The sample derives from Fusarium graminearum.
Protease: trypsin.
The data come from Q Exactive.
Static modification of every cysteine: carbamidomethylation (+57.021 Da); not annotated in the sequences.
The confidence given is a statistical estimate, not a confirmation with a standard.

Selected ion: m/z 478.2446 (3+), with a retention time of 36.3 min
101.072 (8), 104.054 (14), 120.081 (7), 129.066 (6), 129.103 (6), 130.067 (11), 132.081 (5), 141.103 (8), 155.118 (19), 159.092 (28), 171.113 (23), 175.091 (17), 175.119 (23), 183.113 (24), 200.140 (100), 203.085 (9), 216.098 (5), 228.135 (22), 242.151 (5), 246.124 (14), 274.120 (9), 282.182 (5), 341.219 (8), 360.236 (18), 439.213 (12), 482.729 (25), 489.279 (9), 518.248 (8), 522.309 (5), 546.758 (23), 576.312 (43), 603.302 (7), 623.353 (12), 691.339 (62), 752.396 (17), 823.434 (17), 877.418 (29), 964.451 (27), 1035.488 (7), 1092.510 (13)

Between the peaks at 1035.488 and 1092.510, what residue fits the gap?
The step is 57.022; glycine (G) has residue mass 57.021 and matches it.

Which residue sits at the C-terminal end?
R (arginine).

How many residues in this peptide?
13 residues.

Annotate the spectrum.
- 175.119: y1
- 360.236: y3
- 489.279: y4
- 576.312: y5
- 691.339: y6
- 877.418: y7
- 439.213: y7++
- 964.451: y8
- 482.729: y8++
- 1035.488: y9
- 518.248: y9++
- 1092.510: y10
- 546.758: y10++
- 603.302: y11++
- 228.135: b2
- 341.219: b3
- 200.140: a2
- 101.072: internal GA-CO
- 129.066: internal GA
- 171.113: internal LG
- 216.098: internal GAS
- 242.151: internal LGA
- 246.124: internal SW-CO
- 274.120: internal SW
- 159.092: immonium W

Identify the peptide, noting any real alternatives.
- NLLGASWDSEGKR | very high, 99%